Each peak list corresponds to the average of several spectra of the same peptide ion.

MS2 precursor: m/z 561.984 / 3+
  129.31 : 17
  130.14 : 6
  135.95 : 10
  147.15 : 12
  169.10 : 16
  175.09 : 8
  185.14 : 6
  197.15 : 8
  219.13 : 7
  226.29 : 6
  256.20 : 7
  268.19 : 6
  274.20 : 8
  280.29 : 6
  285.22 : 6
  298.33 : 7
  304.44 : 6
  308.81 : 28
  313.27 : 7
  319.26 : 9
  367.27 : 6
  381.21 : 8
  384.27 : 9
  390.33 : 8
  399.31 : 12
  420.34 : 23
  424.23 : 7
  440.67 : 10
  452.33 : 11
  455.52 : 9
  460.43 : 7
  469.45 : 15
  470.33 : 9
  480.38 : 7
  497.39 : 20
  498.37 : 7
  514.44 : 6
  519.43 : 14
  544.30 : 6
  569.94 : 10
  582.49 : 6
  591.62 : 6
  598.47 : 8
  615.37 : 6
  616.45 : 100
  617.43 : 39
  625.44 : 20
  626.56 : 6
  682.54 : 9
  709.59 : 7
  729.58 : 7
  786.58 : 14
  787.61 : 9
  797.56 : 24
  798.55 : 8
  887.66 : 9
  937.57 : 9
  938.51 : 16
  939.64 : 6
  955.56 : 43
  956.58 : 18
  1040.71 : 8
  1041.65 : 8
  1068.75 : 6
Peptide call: QRVLQGDTGLPVTTAK [confident, 99%]
Intensity explained: 69%; Cleavages seen: 13 of 15; Order not shown by the fragments: Q1-R2, T14-A15
Peak identities:
y1	147.15
b2-NH3	268.19
b2	285.22
y6^2	308.81
b5^2	313.27
y3	319.26
b3-NH3	367.27
b3	384.27
b7^2	399.31
y4	420.34
a4 or b9-H2O^2	469.45
b4-NH3	480.38
b4	497.39
b4 isotope	498.37
y5	519.43
y6-H2O	598.47
y6	616.45
y6 isotope	617.43
b5	625.44
b5 isotope	626.56
b6	682.54
y7	729.58
y8	786.58
y8 isotope	787.61
b7	797.56
b7 isotope	798.55
y9	887.66
b9-H2O	937.57
b9-NH3	938.51
b9-NH3 isotope	939.64
b9	955.56
b9 isotope	956.58
y11-H2O	1041.65
b10	1068.75

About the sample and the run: Species: Zea mays. For these spectra the fragmentation method was HCD. Expect fragment mass errors of up to 0.5 m/z.